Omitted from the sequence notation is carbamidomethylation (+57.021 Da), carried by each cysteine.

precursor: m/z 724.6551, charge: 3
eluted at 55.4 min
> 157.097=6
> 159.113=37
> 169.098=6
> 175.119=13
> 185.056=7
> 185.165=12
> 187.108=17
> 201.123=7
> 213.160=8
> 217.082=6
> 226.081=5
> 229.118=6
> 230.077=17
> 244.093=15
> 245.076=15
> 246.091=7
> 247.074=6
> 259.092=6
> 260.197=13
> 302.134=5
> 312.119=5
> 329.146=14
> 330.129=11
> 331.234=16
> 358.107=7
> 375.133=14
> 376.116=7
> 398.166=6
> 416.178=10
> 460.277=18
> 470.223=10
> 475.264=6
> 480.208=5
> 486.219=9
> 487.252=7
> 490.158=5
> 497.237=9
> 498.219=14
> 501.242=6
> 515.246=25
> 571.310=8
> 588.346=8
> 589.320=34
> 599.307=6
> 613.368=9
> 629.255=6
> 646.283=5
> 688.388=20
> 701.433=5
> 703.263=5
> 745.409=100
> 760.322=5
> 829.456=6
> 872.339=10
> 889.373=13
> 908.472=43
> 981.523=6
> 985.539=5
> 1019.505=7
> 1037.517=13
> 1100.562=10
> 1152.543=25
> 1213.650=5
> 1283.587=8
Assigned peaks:
internal GV 157.097
a2+ 159.113
b2-H2O+ 169.098
b2+ 187.108
internal VE-CO 201.123
internal DE-CO 217.082
internal NE-H2O 226.081
internal VE 229.118
internal DN 230.077
internal NE 244.093
internal DE 245.076
internal MN 246.091
internal MD 247.074
internal EE 259.092
y2+ 260.197
b3+ 302.134
internal EEA-H2O 312.119
internal VDN 329.146
internal EEA 330.129
y3+ 331.234
internal EMD-H2O 358.107
internal MNE 375.133
internal EMD 376.116
b4-H2O+ 398.166
b4+ 416.178
y4+ 460.277
a5+ 487.252
internal NEMD 490.158
b5-H2O+ 497.237
b5-NH3+ 498.219
b5+ 515.246
y5-H2O+ 571.310
y5+ 589.320
b6-NH3+ 629.255
b6+ 646.283
y6+ 688.388
y7+ 745.409
b8-NH3+ 872.339
b8+ 889.373
y8+ 908.472
y9-H2O+ 1019.505
y9+ 1037.517
y10+ 1152.543
y11+ 1283.587
Candidates, best first:
1) SVDNVMNEMDEYGVEEALK (high)
Modifications: none; Elemental formula: C90H142N22O36S2; Backbone bonds with an ion: 15 of 18; Taxon: Frankia alni; Stretches of unproven order: S1-V2, N7-E8, L18-K19

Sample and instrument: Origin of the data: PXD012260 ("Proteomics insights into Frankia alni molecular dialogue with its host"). The analysed material came from Frankia alni ACN14a. The sample: strain: ACN14a. Proteolysis was carried out with trypsin. Spectra from Q Exactive.